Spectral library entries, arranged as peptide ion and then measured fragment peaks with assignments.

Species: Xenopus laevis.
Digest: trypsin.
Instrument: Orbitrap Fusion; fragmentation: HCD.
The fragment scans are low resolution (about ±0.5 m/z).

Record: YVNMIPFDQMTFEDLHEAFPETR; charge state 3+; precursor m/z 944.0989
129.1 [84], 136.1 [352] imm. Y, 175.1 [74] y1, 217.2 [107], 218.1 [78]
235.1 [172] a2, 246.1 [174], 263.1 [224] b2, 276.2 [163] y2, 359.1 [152] b3-18
360.1 [190] b3-17, 361.1 [70], 362.0 [80], 377.1 [786] b3, 378.1 [183] b3+i
432.2 [175], 480.2 [83] a4, 488.2 [135], 502.2 [408] y4, 503.2 [114] y4+i
508.2 [256] b4, 509.2 [97] b4+i, 521.9 [68], 576.1 [64], 619.1 [57]
621.2 [74] b5, 649.3 [207] y5, 650.4 [93] y5+i, 720.3 [247] y6, 721.3 [83] y6+i
736.2 [55], 737.6 [72], 849.4 [167] y7, 850.3 [101] y7+i, 862.2 [98] y14(2+)
983.5 [107] y16(2+), 986.5 [131] y8, 987.6 [135], 1047.6 [83], 1049.0 [78]
1057.6 [101], 1096.8 [152], 1097.7 [112], 1099.6 [136] y9, 1100.5 [103] y9+i
1105.8 [1000] y18(2+), 1106.6 [462], 1112.5 [72], 1162.7 [176], 1163.7 [103]
1214.6 [123] y10, 1243.9 [56], 1293.1 [66], 1293.9 [84], 1343.5 [120] y11
1344.5 [98] y11+i, 1345.8 [54], 1490.8 [115] y12, 1491.6 [136], 1492.5 [85]
1591.7 [97] y13, 1592.7 [149], 1593.7 [85], 1709.6 [70]
Conf.: confident

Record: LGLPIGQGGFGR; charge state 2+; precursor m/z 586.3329
120.2 [117] imm. F, 129.1 [207], 136.1 [214], 171.1 [124] b2, 183.2 [495]
187.1 [110], 211.2 [198], 215.2 [115], 233.2 [80], 235.2 [89]
249.2 [116], 268.2 [83], 301.2 [72], 357.2 [50], 367.3 [50]
381.3 [56] b4, 384.2 [57], 396.2 [57] y8(2+), 430.1 [65], 435.8 [65]
444.9 [1000] y9(2+), 457.2 [70], 493.2 [172] y5, 494.2 [47], 501.4 [92] y10(2+)
529.3 [59], 546.3 [42], 559.3 [40], 600.3 [64], 603.6 [40]
621.2 [110] y6, 661.2 [53], 678.3 [804] y7, 679.2 [362] y7+i, 701.3 [72]
704.7 [45], 747.5 [49], 779.4 [37], 791.4 [217] y8, 792.4 [124] y8+i
816.4 [59], 817.4 [40], 871.4 [56] y9-17, 888.4 [672] y9, 889.4 [500]
890.3 [63], 906.5 [36], 907.6 [48], 908.4 [92], 910.4 [61]
913.5 [63], 969.5 [52] a11, 1007.4 [24], 1013.0 [25], 1040.6 [37] y11-18
1058.5 [55] y11, 1059.6 [52], 1068.4 [22], 1103.4 [20], 1120.8 [19]
1143.6 [19], 1155.5 [35], 1156.5 [13], 1177.2 [14]
Conf.: confident

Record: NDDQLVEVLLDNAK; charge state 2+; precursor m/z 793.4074
120.2 [174], 128.2 [180], 129.1 [667] y1-18, 136.1 [203], 147.1 [194] y1
173.1 [930], 201.2 [295], 226.2 [234], 227.0 [195], 230.0 [623] b2
244.1 [440], 261.1 [208], 328.1 [226] b3-17, 332.2 [343] y3, 341.1 [203]
345.1 [287] b3, 362.1 [357], 399.1 [194], 413.2 [164], 430.2 [169] y4-17
441.2 [168], 447.2 [437] y4, 456.1 [335] b4-17, 473.1 [418] b4, 527.2 [167]
558.2 [157] a5, 560.3 [336] y5, 569.2 [192] b5-17, 586.1 [393] b5, 587.0 [227]
672.3 [125], 673.3 [606] y6, 674.3 [160] y6+i, 684.3 [124], 696.7 [149]
699.3 [150], 713.9 [155], 772.4 [344] y7, 773.3 [201] y7+i, 796.4 [163]
797.5 [183], 809.0 [140], 826.3 [159], 827.2 [182], 838.5 [133]
878.5 [115], 883.2 [210], 901.4 [974] y8, 902.4 [504] y8+i, 903.6 [108]
908.5 [127], 917.6 [113], 922.7 [149], 1000.5 [1000] y9, 1001.5 [641] y9+i
1004.3 [154], 1032.3 [104], 1110.6 [104], 1113.6 [467] y10, 1114.5 [297] y10+i
1224.7 [113], 1225.8 [176], 1241.6 [120] y11, 1242.6 [147]
Conf.: confident